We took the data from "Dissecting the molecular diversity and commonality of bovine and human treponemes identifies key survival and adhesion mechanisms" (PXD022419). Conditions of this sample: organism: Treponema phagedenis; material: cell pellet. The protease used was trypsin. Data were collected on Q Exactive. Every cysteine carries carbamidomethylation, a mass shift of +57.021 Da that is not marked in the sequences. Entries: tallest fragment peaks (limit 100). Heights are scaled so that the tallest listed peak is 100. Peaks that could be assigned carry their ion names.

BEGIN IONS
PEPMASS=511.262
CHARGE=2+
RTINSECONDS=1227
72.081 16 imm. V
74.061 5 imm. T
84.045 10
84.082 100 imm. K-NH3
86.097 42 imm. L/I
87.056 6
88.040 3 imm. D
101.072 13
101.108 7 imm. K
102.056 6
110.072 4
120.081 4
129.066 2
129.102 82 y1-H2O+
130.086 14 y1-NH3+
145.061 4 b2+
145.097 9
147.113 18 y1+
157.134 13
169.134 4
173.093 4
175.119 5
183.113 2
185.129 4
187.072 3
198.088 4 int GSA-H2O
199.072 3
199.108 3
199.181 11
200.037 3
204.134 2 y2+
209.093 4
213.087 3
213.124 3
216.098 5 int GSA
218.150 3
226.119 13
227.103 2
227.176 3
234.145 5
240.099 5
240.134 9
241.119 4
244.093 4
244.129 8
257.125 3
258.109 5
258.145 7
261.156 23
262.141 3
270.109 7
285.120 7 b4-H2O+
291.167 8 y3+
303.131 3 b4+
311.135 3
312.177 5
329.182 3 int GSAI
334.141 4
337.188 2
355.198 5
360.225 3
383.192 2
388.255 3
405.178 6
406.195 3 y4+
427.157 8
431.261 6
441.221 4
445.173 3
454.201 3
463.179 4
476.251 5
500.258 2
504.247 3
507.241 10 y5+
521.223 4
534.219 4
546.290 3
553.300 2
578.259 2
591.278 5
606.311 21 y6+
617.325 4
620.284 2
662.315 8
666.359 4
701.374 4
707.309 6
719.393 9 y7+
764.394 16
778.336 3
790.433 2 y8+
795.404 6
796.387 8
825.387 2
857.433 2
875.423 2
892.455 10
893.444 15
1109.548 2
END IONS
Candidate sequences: {"SGSAIVTDSGK": "very strong"}
Formula: C41H72N12O18 | Cleavages seen: 9 of 10 | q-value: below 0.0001